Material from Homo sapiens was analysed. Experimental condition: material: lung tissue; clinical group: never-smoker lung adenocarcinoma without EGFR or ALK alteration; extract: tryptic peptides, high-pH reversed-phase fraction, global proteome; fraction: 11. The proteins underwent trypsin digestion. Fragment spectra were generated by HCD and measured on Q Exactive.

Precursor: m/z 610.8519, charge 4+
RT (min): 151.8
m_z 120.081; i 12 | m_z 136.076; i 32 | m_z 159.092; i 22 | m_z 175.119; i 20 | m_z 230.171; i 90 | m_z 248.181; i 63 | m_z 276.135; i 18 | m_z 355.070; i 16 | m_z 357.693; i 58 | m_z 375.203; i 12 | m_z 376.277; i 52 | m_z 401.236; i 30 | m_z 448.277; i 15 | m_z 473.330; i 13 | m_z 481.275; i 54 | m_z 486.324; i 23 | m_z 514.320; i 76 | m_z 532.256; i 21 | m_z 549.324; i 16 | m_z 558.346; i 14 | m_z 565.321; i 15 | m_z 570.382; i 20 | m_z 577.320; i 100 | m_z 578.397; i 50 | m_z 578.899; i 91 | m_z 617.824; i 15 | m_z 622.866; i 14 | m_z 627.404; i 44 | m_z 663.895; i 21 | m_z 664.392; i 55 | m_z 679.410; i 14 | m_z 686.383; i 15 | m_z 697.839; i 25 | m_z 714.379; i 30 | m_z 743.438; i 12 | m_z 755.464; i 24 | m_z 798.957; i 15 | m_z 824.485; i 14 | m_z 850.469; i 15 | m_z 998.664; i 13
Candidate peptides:
#1 [TMT6plex]-AFEHLQQLELIK[TMT6plex]PMER [very strong]
Modifications: a TMT 6/10/11-plex tag on the N-terminus and a TMT 6/10/11-plex tag on K12
Calculated mass: 2439.3714 Da
Precursor mass error: +2.9 ppm
Matched intensity: 35%
Protein: Origin recognition complex subunit 4 (ORC4, O43929)
Position in protein: 375-390
Organism: Homo sapiens
Precursor neutral mass: 2439.378 Da
Stretches of unproven order: A1-F2, L5-Q6, L10-K12, P13-E15
Marked peaks:
ion	m/z
b3	577.320
whole tag	230.171
b4^2	357.693
b4	714.379
y4	532.256
y1	175.119
a3	549.324
a4	686.383
y11-NH3^2	798.957
b2	448.277
y9^2	679.410
y8^2	622.866
y7^2	558.346
y10^2	743.438
imm F	120.081